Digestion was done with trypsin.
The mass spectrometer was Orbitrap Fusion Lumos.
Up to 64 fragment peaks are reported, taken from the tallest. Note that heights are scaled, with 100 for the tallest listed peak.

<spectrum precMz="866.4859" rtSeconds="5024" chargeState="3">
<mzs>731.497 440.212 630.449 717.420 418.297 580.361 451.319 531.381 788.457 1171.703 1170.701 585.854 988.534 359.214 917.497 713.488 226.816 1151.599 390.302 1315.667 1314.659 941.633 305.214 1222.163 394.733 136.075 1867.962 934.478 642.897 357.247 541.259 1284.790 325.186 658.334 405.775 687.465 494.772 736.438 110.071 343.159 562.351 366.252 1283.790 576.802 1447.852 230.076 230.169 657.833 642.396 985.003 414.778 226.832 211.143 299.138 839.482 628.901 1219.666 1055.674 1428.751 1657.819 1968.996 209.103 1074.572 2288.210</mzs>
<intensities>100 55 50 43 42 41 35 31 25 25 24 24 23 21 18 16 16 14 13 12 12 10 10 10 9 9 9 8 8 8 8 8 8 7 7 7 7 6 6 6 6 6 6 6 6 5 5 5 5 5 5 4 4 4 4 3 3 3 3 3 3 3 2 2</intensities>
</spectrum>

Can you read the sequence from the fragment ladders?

The precursor m/z of 866.4859 at charge 3+ translates to a neutral mass of 2596.436 Da.

y ions, from the C-terminus, starting at water plus a proton (19.018):
y1 451.319: +432.301 = K(+304.21)
y2 580.361: +129.042 = E
y3 717.420: +137.059 = H
y4 788.457: +71.037 = A
y5 917.497: +129.040 = E
y6 988.534: +71.037 = A
y7 1151.599: +163.065 = Y
y8 1314.659: +163.060 = Y
Gap between the last y ion and the whole peptide (MH+): 1282.78 = a gap of unknown composition

The b ladder begins at 1.007 (a proton) and is read from the N-terminus:
b1 418.297: +417.290 = L/I with the terminal +304.21
b2 531.381: +113.084 = L/I
b3 630.449: +99.068 = V
b4 731.497: +101.048 = T
b6 941.633: +210.136 = possibly L/I + P
b7 1055.674: +114.041 = N
b8 1170.701: +115.027 = D
b9 1283.790: +113.089 = L/I

Result: (+304.21)-LLVT(210.136 Da)NDLYYAEAHEK(+304.21), incomplete where a mass is shown. Any L could be I.

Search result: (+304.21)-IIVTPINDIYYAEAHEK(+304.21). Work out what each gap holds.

PI weighs 210.137, for the gap of 210.136.
The whole peptide comes to 2596.440 Da, against 2596.436 measured.

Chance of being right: 99%
Ion assignments: 451.319 y1 | 580.361 y2 | 717.420 y3 | 359.214 y3²⁺ | 788.457 y4 | 394.733 y4²⁺ | 917.497 y5 | 988.534 y6 | 494.772 y6²⁺ | 1151.599 y7 | 1314.659 y8 | 657.833 y8²⁺ | 418.297 b1 | 531.381 b2 | 630.449 b3 | 731.497 b4 | 941.633 b6 | 1055.674 b7 | 1170.701 b8 | 1283.790 b9 | 562.351 y2-H2O | 713.488 b4-H2O | 390.302 a1 | 209.103 int AH | 211.143 int PI | 230.076 int ND | 325.186 int PIN | 343.159 int IND | 440.212 int PIND | 110.071 immonium H | 136.075 immonium Y | 305.214 whole tag | 658.334 y8²⁺ M+1 | 1171.703 b8 M+1 | 1284.790 b9 M+1 | 1315.667 y8 M+1